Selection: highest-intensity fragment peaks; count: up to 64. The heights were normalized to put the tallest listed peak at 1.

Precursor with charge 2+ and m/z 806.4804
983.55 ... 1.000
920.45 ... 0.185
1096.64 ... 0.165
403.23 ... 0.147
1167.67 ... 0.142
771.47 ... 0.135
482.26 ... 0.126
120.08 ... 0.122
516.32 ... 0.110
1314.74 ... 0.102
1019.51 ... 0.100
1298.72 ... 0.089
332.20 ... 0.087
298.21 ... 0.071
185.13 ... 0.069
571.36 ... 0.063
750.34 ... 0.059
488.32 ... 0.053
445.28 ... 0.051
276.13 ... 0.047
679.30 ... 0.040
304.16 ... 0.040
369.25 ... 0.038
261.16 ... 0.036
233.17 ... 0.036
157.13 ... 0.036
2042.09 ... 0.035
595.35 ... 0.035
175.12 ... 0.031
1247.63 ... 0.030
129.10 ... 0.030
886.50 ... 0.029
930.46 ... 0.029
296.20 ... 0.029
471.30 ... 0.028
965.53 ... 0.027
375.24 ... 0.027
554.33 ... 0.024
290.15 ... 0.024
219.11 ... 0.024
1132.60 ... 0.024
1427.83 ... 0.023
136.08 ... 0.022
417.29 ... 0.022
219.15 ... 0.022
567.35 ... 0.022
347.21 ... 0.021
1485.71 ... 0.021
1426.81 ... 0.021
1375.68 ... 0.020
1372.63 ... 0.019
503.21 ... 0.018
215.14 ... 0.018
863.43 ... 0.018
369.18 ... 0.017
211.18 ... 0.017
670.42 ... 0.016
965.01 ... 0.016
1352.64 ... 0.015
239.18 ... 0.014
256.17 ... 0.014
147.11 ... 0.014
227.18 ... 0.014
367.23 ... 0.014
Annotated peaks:
175.12  y1
571.36  y5
670.42  y6
771.47  y7
886.50  y8
983.55  y9
1096.64  y10
1167.67  y11
1314.74  y12
1427.83  y13
185.13  b2
298.21  b3
445.28  b4
516.32  b5
554.33  y5-NH3
157.13  a2
417.29  a4
488.32  a5
219.11  internal FA
227.18  internal II
233.17  internal IF-CO
261.16  internal IF
332.20  internal IFA
120.08  imm F
Peptide: AIIFALPDTVPTVVR
Confidence in the match: very high, 99%
Could also be: none
Modifications: none | Chemical formula: C76H126N18O20 | Precursor mass error: +4.1 ppm | Share of listed intensity explained: 62% | Bonds covered: 10 of 14 | Observed mass: 1610.946 Da | Residues whose order the peaks leave open: A1-I2, P11-V14

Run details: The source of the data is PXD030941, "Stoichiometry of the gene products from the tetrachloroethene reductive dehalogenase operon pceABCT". Protease: trypsin. For these measurements the instrument was Orbitrap Exploris 480.